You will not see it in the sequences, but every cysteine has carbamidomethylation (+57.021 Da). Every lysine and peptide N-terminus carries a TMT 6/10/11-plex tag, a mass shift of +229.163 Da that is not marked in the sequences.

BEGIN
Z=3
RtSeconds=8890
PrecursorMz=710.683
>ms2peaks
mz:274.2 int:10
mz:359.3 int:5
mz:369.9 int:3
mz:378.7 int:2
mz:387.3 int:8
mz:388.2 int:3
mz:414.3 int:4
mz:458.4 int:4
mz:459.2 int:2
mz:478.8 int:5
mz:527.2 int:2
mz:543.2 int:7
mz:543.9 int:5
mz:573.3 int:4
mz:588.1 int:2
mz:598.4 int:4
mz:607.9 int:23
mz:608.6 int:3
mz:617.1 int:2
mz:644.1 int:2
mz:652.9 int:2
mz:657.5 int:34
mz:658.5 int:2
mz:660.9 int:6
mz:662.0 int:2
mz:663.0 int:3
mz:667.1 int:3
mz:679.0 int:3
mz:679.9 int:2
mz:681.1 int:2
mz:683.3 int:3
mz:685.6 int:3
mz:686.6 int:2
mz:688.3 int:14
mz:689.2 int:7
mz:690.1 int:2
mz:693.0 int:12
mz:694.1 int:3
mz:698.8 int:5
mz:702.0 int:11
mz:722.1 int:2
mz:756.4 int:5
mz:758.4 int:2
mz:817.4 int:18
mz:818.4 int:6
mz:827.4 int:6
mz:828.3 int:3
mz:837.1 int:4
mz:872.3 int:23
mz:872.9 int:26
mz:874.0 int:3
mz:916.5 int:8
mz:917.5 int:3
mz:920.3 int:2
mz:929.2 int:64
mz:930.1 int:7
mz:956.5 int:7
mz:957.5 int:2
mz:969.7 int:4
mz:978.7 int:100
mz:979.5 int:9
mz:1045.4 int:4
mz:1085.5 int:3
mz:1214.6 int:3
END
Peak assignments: 978.7 (b17(2+)); 929.2 (b16(2+)); 657.5 (b11(2+)); 607.9 (b10(2+)); 872.3 (b15(2+)); 817.4 (y7); 688.3 (y6 or y12(2+)); 274.2 (y2); 387.3 (y3); 916.5 (y8); 956.5 (b8); 543.2 (b9(2+)); 827.4 (b7); 818.4 (y7 13C); 756.4 (b6); 359.3 (b1); 837.1 (b14(2+)); 598.4 (b4); 573.3 (y5); 458.4 (y4); 1045.4 (y9); 828.3 (b7 13C); 1085.5 (b9); 917.5 (y8 13C); 1214.6 (b10); 388.2 (y3 13C); 527.2 (b3); 957.5 (b8 13C)
Candidates:
1. EPAASAAEEEVEDDALVR (secure, 99%)
PTMs: only the fixed ones
Theoretical neutral mass: 2129.0327 Da
Intensity explained: 70%
Termini: one end was not made by the enzyme
Residues the ladder does not order: P2-A3, S5-A6, E12-D13

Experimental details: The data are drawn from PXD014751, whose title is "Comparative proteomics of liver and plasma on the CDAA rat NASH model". Sample source (organism): Rattus norvegicus. The peptides come from proteins digested with trypsin. Note that the data were acquired on Orbitrap Fusion Lumos with CID fragmentation. Expect fragment mass errors of up to 0.5 m/z.